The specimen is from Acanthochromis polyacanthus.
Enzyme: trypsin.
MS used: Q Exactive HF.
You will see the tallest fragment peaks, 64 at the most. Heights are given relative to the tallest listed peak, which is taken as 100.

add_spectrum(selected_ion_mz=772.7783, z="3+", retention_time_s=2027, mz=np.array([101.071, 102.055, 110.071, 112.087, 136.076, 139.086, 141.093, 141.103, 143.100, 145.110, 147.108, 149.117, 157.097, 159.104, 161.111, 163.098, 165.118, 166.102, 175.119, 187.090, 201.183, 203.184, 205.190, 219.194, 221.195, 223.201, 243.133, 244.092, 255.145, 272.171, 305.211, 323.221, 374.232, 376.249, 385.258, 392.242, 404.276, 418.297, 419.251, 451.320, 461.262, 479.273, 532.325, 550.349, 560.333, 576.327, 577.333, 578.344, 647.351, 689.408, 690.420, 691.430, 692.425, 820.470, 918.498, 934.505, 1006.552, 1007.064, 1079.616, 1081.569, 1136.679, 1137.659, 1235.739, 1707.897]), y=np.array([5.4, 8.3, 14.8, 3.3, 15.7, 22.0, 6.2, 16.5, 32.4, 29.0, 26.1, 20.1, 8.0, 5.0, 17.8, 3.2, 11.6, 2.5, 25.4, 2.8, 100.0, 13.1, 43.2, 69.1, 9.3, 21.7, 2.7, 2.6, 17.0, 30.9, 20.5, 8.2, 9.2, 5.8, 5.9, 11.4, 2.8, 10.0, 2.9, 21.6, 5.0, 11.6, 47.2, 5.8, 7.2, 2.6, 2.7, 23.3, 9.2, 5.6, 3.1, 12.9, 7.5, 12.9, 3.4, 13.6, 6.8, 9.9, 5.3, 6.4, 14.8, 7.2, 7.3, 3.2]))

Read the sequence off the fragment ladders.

The precursor has m/z 772.7783 and charge 3+, which gives a neutral mass of 2315.313 Da.

y ladder (C-terminus first), start = water + proton (19.018):
y1 175.119: +156.101 = R
y2 272.171: +97.052 = P
y3 385.258: +113.087 = L/I
y4 532.325: +147.067 = F
y5 647.351: +115.026 = D
y7 1136.679: +489.328 = a mass that would fit G + K(+304.21)
y8 1235.739: +99.060 = V
Beyond the last y ion, up to the whole peptide (MH+): 1080.58 = unidentified residues

b ladder as read from the N-terminus, with a proton (1.007) as the base:
b1 392.242: +391.235 = S with the terminal +304.21
b2 479.273: +87.031 = S
b3 578.344: +99.071 = V
b4 691.430: +113.086 = L/I
b5 820.470: +129.040 = E
b6 934.505: +114.035 = N
b7 1081.569: +147.064 = F

Result: (+304.21)-SSVLENFV[489.328]DFLPR, incomplete where a mass is shown. Each L may be isoleucine.

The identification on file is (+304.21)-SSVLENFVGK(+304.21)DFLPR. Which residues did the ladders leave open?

489.328 = GK(+304.21) (calculated 489.322)
Total: 2315.310 Da calculated, 2315.313 Da from the precursor.

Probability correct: 99%
Explained peaks: immonium E (102.055), immonium R-NH3 (112.087), y_1 (175.119), y_2-NH3 (255.145), y_2 (272.171), intact tag (305.211), y_3 (385.258), b_1 (392.242), b_2-H2O (461.262), b_2 (479.273), y_4 (532.325), a_3 (550.349), b_3-H2O (560.333), b_3 (578.344), y_5 (647.351), b_4 (691.430), b_5 (820.470), b_6 (934.505), b_7 (1081.569), y_7 (1136.679), y_8 (1235.739)